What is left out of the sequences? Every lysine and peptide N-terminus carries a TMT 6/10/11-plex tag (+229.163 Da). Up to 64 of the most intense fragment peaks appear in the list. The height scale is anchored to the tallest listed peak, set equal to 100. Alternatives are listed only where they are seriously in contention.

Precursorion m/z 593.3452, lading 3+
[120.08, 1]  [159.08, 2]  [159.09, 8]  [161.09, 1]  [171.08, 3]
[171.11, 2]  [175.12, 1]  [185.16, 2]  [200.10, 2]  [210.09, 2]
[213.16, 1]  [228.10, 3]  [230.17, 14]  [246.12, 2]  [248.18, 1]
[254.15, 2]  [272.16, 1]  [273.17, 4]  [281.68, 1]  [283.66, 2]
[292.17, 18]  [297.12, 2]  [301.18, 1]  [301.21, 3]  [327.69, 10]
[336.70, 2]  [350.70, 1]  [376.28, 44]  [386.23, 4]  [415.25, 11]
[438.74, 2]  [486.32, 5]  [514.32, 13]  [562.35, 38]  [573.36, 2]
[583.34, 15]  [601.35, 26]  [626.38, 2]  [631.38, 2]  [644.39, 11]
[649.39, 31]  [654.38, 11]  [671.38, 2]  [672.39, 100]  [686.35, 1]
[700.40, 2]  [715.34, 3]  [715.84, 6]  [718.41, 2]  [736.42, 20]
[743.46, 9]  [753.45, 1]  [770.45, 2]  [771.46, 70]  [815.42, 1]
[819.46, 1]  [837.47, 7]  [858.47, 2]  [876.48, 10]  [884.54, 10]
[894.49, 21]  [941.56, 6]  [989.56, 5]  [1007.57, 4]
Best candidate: ANVSAVLGTSSWK
Estimated probability: 99%
Chemical formula: C74[13C]8H134N18[15N]2O23 | Monoisotopic mass: 1777.0140 Da | Precursor error: -0.1 ppm | Explained intensity: 87% | Protein's organism: Drosophila melanogaster | Residues the ladder does not order: none
Explained peaks:
672.39 → b5
771.46 → b6
376.28 → y1
562.35 → y2
649.39 → y3
601.35 → b4
894.49 → y6
736.42 → y4
583.34 → b4-H2O
230.17 → intact tag
514.32 → b3
654.38 → b5-H2O
415.25 → b2
644.39 → a5
884.54 → b7
876.48 → y6-H2O
743.46 → a6
159.09 → imm(W)
837.47 → y5
941.56 → b8
486.32 → a3
989.56 → y7-H2O
1007.57 → y7
273.17 → y2-NH3++
301.21 → b1
159.08 → int. SA
254.15 → int. LGT-H2O
171.11 → int. AV
718.41 → y4-H2O
631.38 → y3-H2O
438.74 → y6-H2O++
573.36 → a4
185.16 → int. VL-CO
272.16 → int. LGT
753.45 → b6-H2O
213.16 → int. VL
281.68 → y2++
819.46 → y5-H2O

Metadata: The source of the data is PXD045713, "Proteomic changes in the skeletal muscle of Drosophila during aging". The specimen is from Drosophila melanogaster. Sample details: run type: fraction series; strain: w1118; material: thorax (skeletal muscle), male; mixed conditions: age 1 week and 8 weeks; fraction: 11. Digestion protease: trypsin. These are HCD spectra acquired on Orbitrap Fusion.